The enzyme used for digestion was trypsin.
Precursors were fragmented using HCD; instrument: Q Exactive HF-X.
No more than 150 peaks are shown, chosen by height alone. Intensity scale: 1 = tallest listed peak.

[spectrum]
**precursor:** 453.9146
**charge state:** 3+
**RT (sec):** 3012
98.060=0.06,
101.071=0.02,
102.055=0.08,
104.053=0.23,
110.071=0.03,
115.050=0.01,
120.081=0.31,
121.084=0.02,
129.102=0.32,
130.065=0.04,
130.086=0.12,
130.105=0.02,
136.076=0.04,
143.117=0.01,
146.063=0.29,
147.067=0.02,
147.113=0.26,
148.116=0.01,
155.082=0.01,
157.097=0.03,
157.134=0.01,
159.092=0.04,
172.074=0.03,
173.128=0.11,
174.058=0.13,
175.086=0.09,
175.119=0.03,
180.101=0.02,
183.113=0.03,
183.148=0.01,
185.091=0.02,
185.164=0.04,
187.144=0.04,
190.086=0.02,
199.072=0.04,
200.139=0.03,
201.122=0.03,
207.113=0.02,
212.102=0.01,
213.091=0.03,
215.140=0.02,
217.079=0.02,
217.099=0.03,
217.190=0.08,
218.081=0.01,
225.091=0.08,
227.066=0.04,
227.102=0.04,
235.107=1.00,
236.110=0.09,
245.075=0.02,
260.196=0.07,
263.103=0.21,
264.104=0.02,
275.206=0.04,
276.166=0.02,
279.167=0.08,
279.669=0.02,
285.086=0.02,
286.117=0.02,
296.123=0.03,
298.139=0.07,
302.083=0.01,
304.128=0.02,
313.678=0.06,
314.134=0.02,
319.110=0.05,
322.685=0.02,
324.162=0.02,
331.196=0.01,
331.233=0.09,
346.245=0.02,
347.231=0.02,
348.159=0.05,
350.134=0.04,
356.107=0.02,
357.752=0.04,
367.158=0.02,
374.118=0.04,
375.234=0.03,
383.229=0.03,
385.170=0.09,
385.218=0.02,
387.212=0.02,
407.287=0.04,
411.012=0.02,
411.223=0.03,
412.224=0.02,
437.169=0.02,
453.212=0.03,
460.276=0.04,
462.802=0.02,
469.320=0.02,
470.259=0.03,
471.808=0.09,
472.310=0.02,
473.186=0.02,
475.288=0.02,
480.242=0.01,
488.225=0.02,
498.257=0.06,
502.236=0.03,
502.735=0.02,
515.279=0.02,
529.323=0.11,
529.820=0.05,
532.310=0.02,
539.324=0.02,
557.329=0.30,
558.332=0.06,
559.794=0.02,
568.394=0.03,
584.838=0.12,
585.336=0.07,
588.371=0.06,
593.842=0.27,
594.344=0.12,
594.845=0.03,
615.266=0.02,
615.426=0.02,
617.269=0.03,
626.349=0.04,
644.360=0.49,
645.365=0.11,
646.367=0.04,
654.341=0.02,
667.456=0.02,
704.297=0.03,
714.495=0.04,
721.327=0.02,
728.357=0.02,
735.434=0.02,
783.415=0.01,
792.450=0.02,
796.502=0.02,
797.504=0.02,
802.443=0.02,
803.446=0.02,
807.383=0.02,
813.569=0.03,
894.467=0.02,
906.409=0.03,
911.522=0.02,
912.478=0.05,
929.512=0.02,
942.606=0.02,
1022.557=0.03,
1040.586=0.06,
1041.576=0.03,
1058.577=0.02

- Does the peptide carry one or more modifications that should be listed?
  Modified: yes (acetylation on the N-terminus).

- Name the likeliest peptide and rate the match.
  1) (+42.01)-MEDEVVRIAKK (99%)

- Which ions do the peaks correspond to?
  102.055 = Imm-E | 104.053 = Imm-M | 129.102 = y1-H2O | 130.086 = y1-NH3 | 130.105 = y1-H2O 13C | 146.063 = a1 | 147.067 = a1 13C | 147.113 = y1 | 148.116 = y1 13C | 174.058 = b1 | 275.206 = y2 | 285.086 = b2-H2O | 346.245 = y3 | 356.107 = int EDE-H2O | 357.752 = y6^2+ | 374.118 = int EDE | 407.287 = y7^2+ | 462.802 = y8-H2O^2+ | 471.808 = y8^2+ | 472.310 = y8^2+ 13C | 473.186 = int EDEV | 529.323 = y9^2+ | 529.820 = y9^2+ 13C | 584.838 = y10-H2O^2+ | 585.336 = y10-H2O^2+ 13C | 593.842 = y10^2+ | 594.344 = y10^2+ 13C | 594.845 = y10^2+ 13C2 | 615.426 = y5 | 714.495 = y6 | 813.569 = y7 | 942.606 = y8
Likely co-fragmented peptide: DFSPEALK/2 at m/z 453.73, with 260.196 = y2 | 263.103 = b2 | 331.233 = y3 | 350.134 = b3 | 460.276 = y4 | 557.329 = y5 | 644.360 = y6